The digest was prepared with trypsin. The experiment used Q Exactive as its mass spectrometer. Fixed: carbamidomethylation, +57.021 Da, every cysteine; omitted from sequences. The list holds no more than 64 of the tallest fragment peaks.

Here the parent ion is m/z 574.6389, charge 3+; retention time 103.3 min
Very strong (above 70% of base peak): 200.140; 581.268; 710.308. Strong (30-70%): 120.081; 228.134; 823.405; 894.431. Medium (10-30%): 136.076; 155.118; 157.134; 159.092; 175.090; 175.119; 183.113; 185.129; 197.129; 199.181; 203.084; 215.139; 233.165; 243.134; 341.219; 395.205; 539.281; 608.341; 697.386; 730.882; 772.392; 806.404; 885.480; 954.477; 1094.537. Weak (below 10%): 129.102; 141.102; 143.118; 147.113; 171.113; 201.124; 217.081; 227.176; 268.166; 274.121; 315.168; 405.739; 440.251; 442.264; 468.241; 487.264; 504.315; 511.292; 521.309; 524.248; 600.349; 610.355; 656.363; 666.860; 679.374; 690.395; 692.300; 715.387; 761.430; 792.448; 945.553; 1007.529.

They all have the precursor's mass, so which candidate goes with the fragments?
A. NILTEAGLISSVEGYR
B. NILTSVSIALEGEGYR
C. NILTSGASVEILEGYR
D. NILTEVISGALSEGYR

(B)

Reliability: 99%
Annotation: 581.268 y5; 200.140 a2; 710.308 y6; 823.405 y7; 894.431 y8; 228.134 b2; 395.205 y3; 215.139 internal LT; 175.119 y1; 1094.537 y10; 199.181 internal IL-CO; 341.219 b3; 157.134 internal IA-CO; 697.386 b7-H2O; 185.129 internal IA; 183.113 internal SI-H2O; 136.076 imm. Y; 197.129 internal LT-H2O; 243.134 internal LE; 715.387 b7; 610.355 b6-H2O; 524.248 y4; 692.300 y6-H2O; 201.124 internal SI; 442.264 b4; 227.176 internal IL; 1007.529 y9; 511.292 b5-H2O